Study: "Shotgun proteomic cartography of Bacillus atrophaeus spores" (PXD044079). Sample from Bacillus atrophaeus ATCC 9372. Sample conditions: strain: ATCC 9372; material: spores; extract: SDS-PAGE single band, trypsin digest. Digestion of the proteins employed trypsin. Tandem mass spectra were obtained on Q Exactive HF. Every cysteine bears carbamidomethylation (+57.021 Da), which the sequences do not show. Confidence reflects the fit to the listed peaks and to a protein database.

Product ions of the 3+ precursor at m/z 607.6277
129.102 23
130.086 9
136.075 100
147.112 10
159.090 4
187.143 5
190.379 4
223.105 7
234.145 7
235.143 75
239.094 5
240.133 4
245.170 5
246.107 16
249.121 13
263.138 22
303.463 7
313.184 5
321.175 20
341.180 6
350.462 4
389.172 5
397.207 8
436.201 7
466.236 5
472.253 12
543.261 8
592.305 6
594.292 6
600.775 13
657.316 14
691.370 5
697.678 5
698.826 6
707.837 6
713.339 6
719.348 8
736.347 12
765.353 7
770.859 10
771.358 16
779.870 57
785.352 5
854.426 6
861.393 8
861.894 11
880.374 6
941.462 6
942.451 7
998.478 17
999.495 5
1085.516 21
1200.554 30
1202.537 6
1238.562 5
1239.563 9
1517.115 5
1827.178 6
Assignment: VYSGTLDSGSYVRN(deam)SSK (almost certain, 99%)
Precursor mass error: +1.3 ppm | Matched intensity: 70% | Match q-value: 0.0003 | Source protein: Elongation factor G (fusA, A0ABN3ZF15) | Position in protein: 329-345 | Neutral mass: 1819.861 Da
Peak identities:
147.11: y1
234.15: y2
321.18: y3
436.20: y4
592.31: y5
691.37: y6
854.43: y7
941.46: y8
998.48: y9
1085.52: y10
543.26: y10²⁺
600.78: y11²⁺
657.32: y12²⁺
707.84: y13²⁺
779.87: y15²⁺
861.39: y16²⁺
263.14: b2
736.35: b7
129.10: y1-H2O
130.09: y1-NH3
770.86: y15-H2O²⁺
771.36: y15-NH3²⁺
785.35: b15-H2O²⁺
235.14: a2
246.11: int(SGT)
136.08: imm. Y
861.89: y16²⁺ 13C